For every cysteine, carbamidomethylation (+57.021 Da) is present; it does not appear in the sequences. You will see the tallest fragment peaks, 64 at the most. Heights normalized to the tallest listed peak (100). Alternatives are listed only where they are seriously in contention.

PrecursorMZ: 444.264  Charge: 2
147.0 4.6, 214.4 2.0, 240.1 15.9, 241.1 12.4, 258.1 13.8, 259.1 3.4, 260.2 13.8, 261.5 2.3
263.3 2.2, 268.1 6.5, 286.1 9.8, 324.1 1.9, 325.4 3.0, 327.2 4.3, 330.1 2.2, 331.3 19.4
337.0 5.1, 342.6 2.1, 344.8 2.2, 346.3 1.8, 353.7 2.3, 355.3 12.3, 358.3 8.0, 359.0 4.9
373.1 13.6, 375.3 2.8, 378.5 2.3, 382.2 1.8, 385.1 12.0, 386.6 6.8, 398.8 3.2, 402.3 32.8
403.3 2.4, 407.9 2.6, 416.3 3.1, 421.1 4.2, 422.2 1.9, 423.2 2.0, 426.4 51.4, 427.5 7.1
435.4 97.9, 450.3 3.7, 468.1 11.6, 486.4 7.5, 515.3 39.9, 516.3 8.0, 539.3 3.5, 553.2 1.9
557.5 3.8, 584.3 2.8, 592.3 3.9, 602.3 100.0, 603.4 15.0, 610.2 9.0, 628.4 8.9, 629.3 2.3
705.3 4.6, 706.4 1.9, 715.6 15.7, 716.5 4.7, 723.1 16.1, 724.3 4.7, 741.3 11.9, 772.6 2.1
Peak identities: y1 +K (147.0) | y2 +L (260.2) | y3 +L (373.1) | b2 +QE (258.1) | b4 +EK (515.3) | b5 +L (628.4) | b6 +L (741.3) | y3-H2O (355.3) | b2-H2O (240.1) | b5-H2O (610.2) | a3 (359.0) | parent-H2O 2+ (435.4) | b4 M+1 (516.3) | b5 M+1 (629.3)
Shortlist:
1. QEEKLLK [toss-up, 55%]
Observed mass: 886.513 Da

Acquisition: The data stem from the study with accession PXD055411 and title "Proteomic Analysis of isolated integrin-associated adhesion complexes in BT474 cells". The specimen is from Homo sapiens. The sample: strain: BT474; material: isolated integrin-associated adhesion complexes. Instrument used: LTQ FT. MS2 resolution: low (0.5 m/z tolerance).